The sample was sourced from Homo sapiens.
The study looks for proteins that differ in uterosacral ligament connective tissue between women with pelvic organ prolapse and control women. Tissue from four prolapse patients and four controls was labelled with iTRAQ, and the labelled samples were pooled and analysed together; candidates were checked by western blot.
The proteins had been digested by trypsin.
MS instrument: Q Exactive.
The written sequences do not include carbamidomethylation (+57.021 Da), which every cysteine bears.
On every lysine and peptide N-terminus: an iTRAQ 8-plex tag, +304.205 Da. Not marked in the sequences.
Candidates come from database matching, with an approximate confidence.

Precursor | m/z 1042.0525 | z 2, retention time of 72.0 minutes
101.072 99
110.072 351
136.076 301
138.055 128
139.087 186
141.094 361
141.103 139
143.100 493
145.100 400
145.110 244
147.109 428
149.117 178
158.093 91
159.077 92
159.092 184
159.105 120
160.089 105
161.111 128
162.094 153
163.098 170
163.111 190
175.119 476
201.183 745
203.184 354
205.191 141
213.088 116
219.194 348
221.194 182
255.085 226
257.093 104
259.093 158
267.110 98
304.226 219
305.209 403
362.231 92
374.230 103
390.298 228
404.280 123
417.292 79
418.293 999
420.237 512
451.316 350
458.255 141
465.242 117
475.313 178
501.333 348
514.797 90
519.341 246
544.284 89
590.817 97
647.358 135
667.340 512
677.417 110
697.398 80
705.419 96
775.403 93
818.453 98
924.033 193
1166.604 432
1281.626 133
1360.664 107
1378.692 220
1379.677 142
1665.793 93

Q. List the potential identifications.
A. ITWPN(deam)GLTLDYVTER, secure, 99%

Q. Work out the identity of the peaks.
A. y(1) +R (175.119) | y(5) (667.340) | y(10) (1166.604) | y(11) +N(deam) (1281.626) | y(12) +P (1378.692) | y(14) +TW (1665.793) | b(1) +I (418.293) | b(2) +T (519.341) | b(3) +W (705.419) | y(1)-NH3 (158.093) | y(12)-H2O (1360.664) | b(2)-H2O (501.333) | a(1) (390.298) | a(3) (677.417) | immonium Y (136.076) | immonium W (159.092) | intact tag (305.209)

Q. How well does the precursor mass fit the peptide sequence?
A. Theoretical m/z = 1042.0543, thus error = -1.7 ppm.